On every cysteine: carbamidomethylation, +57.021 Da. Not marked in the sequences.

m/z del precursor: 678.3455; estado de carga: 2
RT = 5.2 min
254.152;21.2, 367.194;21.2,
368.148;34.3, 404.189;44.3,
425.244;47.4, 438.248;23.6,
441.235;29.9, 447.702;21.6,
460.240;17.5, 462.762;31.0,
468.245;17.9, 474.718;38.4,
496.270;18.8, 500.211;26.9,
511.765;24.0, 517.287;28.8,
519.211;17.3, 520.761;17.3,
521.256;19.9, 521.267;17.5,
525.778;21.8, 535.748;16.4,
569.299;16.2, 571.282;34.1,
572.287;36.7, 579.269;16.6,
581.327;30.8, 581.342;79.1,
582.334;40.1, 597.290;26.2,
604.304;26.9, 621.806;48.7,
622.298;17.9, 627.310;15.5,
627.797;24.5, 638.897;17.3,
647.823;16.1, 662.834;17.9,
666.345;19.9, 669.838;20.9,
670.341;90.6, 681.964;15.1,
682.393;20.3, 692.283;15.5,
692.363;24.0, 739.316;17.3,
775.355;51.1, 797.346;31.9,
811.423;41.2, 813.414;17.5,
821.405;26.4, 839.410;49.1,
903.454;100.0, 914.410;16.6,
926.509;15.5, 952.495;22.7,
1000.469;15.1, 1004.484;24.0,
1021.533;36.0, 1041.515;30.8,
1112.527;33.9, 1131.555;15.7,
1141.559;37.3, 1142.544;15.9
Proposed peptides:
  LTTHKEELCPK, 0.99
Mods: only the fixed ones
Chemical formula: C58H98N16O19S
Calculated monoisotopic mass: 1354.6915 Da
Mass error: -11.1 ppm
Matched intensity: 41%
Cleavages seen: 8 of 10
Peaks accounted for:
- y3, 404.189
- b8-17^2+, 468.245
- int. ELCP, 500.211
- y8-18^2+, 511.765
- y4, 517.287
- y8^2+, 520.761
- y8^2+ isotope, 521.267
- y9^2+, 571.282
- b5, 581.342
- y10^2+, 621.806
- precursor-17^2+, 669.838
- b6-18, 692.363
- y6, 775.355
- a7, 811.423
- b7-18, 821.405
- b7, 839.410
- y7, 903.454
- b8, 952.495
- b9, 1112.527
- y9, 1141.559

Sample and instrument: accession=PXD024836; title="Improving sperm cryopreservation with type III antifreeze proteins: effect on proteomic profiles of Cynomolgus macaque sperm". Experimental condition: organism: Macaca fascicularis; material: sperm. The protease used was trypsin. Acquisition instrument: timsTOF Pro.